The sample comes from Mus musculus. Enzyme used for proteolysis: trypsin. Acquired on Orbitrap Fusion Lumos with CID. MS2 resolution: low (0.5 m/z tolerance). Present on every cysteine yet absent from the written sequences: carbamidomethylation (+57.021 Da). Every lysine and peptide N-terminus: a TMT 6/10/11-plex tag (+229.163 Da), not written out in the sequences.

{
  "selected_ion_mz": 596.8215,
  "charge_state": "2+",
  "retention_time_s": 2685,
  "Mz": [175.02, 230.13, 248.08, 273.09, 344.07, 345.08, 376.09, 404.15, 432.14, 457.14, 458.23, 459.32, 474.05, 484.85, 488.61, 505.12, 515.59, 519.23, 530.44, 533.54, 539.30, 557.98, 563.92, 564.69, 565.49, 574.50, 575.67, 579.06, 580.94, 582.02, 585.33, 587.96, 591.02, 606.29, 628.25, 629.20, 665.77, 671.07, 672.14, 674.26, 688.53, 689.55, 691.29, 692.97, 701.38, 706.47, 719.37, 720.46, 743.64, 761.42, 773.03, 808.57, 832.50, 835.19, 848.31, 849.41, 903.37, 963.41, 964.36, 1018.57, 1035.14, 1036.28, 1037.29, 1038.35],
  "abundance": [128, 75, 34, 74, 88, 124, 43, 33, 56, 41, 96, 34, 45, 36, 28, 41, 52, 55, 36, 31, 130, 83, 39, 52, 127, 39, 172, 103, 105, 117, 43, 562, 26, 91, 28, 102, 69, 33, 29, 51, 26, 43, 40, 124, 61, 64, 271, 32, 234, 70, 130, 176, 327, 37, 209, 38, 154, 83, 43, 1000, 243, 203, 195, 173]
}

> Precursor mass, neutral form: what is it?
With 1.00728 as the proton mass, (m/z − 1.00728) × 2 = 1191.628 Da.

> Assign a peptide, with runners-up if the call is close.
DSSSILADR 99%

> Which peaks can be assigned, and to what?
y1	175.02
y2-NH3	273.09
y3-NH3	344.07
b1	345.08
a2	404.15
b2	432.14
y4-NH3	457.14
b3	519.23
precursor-H2O 2+	587.96
b4	606.29
y6	674.26
a5	691.29
b5-H2O	701.38
b5	719.37
b5 isotope	720.46
y7	761.42
b6	832.50
y8	848.31
y8 isotope	849.41
b7	903.37
b8	1018.57

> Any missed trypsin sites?
None present.

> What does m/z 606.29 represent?
The peak at m/z 606.29 belongs to b4, i.e. the first 4 residues (DSSS), charge 1+.